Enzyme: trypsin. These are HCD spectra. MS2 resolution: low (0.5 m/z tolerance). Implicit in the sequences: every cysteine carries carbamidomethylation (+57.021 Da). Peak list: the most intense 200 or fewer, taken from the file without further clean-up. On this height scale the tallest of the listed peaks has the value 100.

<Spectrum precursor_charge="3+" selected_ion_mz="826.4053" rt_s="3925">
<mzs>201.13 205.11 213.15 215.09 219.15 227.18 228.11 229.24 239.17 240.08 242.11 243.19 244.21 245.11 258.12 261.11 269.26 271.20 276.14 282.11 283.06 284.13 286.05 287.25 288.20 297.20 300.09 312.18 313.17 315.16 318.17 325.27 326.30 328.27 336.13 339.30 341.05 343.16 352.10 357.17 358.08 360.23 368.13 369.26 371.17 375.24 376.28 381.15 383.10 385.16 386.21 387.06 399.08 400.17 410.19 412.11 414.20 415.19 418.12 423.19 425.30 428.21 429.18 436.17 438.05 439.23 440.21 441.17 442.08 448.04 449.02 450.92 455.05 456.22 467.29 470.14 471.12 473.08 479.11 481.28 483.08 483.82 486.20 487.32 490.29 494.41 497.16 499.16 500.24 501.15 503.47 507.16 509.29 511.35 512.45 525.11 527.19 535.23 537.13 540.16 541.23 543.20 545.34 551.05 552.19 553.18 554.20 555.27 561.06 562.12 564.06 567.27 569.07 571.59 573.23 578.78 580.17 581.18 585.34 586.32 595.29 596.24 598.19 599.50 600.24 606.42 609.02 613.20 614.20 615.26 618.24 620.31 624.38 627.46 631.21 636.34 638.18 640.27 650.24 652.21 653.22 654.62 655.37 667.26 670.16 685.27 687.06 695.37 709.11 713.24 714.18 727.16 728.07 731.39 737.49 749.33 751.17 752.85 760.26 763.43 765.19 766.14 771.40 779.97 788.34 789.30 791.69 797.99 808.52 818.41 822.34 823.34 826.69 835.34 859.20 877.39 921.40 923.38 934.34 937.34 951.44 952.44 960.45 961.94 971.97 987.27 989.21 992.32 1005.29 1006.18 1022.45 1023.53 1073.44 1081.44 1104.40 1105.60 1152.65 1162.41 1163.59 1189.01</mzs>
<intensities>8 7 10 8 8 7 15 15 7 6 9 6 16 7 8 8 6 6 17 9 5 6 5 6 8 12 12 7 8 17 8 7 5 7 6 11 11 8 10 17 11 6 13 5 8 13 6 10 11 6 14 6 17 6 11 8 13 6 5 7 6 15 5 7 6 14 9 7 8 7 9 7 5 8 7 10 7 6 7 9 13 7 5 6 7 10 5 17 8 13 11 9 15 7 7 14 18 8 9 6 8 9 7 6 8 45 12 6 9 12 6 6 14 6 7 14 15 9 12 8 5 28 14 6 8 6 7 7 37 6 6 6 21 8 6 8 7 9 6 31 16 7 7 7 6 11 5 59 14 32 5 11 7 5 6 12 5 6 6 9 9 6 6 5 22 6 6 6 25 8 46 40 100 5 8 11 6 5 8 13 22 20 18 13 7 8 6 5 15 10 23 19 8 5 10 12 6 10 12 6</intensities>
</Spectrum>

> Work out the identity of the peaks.
  276.14 y(2)+ +TR
  439.23 y(3)+ +Y
  553.18 y(4)+ +N
  652.21 y(5)+ +V
  822.34 y(7)+ +GL
  951.44 y(8)+ +E
  1022.45 y(9)+ +A
  614.20 y(11)++ +GM(+15.99)
  921.40 y(16)++
  318.17 b(3)+ +AVF
  749.33 b(7)+
  877.39 b(8)+ +Q
  1104.40 b(10)+ +QV
  554.20 y(4)+ isotope
  653.22 y(5)+ isotope
  1023.53 y(9)+ isotope

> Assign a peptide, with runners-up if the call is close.
1. AVFGCTLQQVFGM(+15.99)AEGLVNYTR (confidence 0.99)

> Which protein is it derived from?
2,3-dihydroxybenzoate-AMP ligase (dhbE, P40871), residues 320 to 341.

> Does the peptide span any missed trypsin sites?
There are none.

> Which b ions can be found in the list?
b3, b7, b8 and b10.

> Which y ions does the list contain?
y2, y3, y4, y5, y7, y8, y9, y11 and y16.